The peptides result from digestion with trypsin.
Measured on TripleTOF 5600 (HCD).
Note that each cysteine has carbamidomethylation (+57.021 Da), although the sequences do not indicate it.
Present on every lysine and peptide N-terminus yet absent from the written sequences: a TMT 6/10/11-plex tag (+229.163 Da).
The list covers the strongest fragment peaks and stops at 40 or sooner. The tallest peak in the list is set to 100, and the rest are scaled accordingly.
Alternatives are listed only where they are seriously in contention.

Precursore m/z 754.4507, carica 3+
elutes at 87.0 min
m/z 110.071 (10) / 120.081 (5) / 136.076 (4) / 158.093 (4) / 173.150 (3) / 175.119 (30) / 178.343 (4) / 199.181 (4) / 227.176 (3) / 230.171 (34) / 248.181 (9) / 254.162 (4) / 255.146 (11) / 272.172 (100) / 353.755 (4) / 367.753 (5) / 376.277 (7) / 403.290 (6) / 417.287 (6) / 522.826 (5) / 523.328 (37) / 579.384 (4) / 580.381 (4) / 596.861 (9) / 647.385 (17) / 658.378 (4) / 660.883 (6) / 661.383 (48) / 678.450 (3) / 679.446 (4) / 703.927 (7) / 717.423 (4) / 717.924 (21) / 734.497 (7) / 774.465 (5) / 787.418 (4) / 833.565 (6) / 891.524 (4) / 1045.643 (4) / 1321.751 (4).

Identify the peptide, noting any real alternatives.
FKVPDFELLLLTDPR (99%)

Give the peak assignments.
y1	175.119
y2	272.172
b2	734.497
b2++	367.753
b3	833.565
b3++	417.287
b5	1045.643
b5++	523.328
b6++	596.861
b7	1321.751
b7++	661.383
b8++	717.924
b9++	774.465
y1-NH3	158.093
y2-H2O	254.162
y2-NH3	255.146
int. LL-CO	199.181
int. LL	227.176
imm. F	120.081
whole tag	230.171

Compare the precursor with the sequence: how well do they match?
The calculated m/z is 754.4485, so the error is +2.9 ppm.

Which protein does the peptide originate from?
Myozenin-2 (MYOZ2, Q9NPC6), residues 204 to 218.

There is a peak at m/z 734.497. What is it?
m/z 734.497 is assigned as b2, that is, the first 2 residues (FK), charge 1+.